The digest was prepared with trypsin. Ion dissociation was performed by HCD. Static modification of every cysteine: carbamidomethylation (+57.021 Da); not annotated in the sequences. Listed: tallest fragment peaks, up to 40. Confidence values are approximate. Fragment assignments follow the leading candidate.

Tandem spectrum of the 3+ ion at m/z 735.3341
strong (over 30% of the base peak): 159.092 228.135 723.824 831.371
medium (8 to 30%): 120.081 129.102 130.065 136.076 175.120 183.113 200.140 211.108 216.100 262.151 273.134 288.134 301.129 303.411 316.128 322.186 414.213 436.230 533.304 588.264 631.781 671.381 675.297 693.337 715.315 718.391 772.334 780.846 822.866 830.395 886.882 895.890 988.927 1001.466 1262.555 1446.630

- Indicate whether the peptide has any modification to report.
  Negative.

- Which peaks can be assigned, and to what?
  immonium W 159.092; y1 175.120; a2 200.140; b2-NH3 211.108; int. TN 216.100; b2 228.135; y2 262.151; int. NW-CO 273.134; int. WE-CO 288.134; int. NW 301.129; int. WE 316.128; b3 414.213; y5 533.304; y11++ 588.264; y12++ 631.781; y13++ 675.297; y6 693.337; y14-NH3++ 715.315; y14++ 723.824; y15-NH3++ 772.334; y15++ 780.846; y7 830.395; y16++ 831.371; y17-H2O++ 886.882; y17++ 895.890; y18++ 988.927; y9 1001.466; y12 1262.555; y14 1446.630

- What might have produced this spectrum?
  - INWETNPSSSSGNHCGTLSR 99%

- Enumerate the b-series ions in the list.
  b2 and b3.

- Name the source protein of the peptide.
  Regenerating islet-derived protein 3-gamma (Reg3g, O09049, Mus musculus), residues 131 to 150.